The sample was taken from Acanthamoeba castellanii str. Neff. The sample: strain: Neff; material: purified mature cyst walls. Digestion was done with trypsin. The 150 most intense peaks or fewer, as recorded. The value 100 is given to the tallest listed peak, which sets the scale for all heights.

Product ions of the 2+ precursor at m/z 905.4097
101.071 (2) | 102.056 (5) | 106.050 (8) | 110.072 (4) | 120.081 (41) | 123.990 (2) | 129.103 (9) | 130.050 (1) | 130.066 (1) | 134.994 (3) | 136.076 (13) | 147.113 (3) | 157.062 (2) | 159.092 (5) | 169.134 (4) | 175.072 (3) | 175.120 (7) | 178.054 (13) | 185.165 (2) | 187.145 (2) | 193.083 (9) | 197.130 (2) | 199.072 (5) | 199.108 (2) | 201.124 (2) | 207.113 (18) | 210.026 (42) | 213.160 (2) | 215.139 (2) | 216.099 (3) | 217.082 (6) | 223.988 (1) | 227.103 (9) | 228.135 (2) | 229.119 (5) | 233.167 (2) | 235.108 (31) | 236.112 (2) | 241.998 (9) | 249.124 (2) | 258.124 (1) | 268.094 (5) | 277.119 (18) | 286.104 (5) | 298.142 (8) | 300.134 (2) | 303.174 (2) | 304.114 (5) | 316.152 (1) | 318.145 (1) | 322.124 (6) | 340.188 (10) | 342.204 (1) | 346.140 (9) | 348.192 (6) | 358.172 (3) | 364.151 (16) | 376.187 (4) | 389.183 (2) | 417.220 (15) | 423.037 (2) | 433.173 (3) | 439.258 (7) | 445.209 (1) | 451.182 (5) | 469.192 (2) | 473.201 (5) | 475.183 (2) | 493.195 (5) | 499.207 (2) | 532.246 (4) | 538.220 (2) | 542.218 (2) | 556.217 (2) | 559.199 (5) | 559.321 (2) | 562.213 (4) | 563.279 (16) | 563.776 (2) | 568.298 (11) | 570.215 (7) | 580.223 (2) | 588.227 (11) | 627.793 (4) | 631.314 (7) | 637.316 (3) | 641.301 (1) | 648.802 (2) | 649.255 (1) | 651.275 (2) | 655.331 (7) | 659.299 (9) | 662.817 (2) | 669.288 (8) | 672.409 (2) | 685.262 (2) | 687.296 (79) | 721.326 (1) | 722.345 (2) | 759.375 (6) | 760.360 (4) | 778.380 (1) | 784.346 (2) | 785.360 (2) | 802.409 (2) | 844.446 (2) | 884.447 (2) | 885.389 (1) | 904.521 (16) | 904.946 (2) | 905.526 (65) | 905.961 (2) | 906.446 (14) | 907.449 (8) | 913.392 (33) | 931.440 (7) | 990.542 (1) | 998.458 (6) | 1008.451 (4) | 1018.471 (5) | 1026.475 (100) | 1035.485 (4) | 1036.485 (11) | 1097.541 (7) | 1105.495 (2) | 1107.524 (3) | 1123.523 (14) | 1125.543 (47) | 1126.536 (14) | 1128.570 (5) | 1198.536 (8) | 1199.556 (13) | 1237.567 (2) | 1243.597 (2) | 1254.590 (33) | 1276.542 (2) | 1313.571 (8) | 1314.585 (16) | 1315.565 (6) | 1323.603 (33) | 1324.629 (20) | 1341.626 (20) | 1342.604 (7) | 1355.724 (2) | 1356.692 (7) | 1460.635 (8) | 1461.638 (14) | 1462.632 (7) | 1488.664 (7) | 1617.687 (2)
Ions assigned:
- 1026.475: b10
- 687.296: b7
- 1125.543: b11
- 120.081: immonium F
- 1254.590: b12
- 1323.603: b13-18
- 913.392: b9
- 1341.626: b13
- 277.119: int(FE)
- 364.151: int(ESF)
- 563.279: b11^2
- 1123.523: y10
- 568.298: int(PELVE)
- 588.227: b6
- 340.188: int(PEL)
- 227.103: int(PE)
- 346.140: int(ESF-18)
- 659.299: a7
- 193.083: y2
- 669.288: b7-18
- 298.142: int(VES-18)
- 106.050: y1
- 439.258: int(VPEL)
- 570.215: b6-18
- 655.331: int(PELVES)
- 217.082: int(ES)
- 322.124: y3
- 229.119: int(VE)
- 493.195: int(ESFE)
- 304.114: y3-18
- 199.072: int(ES-18)
- 451.182: y4-18
- 473.201: b5
- 102.056: immonium E
- 627.793: b12^2
- 1008.451: b10-18
- 169.134: int(VP-28)
- 175.072: y2-18
- 358.172: b4
- 1107.524: b11-18
- 1105.495: y10-18
- 784.346: b8
- 538.220: y5-18
- 249.124: int(FE-28)
- 469.192: y4
- 563.776: b11^2 iso1
- 201.124: int(VE-28)
- 197.130: int(VP)
- 199.108: int(PE-28)
- 185.165: int(LV-28)
- 556.217: y5
- 685.262: y6
- 1237.567: b12-17
- 213.160: int(LV)
- 342.204: int(ELV)
- 316.152: int(VES)
Possible identities:
1. KGGDDDVPELVESFESS - 0.99
Mods: none | Formula: C76H116N18O33 | Theoretical neutral mass: 1808.7952 Da | Precursor mass error: +5.3 ppm | Intensity explained: 53% | Cleavages seen: 13 of 16 | From protein: Nascent polypeptide-associated complex subunit beta (ACA1_071440, L8HE68) | Location: 120-136 | Organism: Acanthamoeba castellanii
Probably co-isolated: YAIFDYEFQVDGGQR (2+, m/z 904.42): y1 175.120, b2 235.108, b3 348.192, y4 417.220, y5 532.246, y6 631.314, y7 759.375, y8 906.446, y9 1035.485, y11 1313.571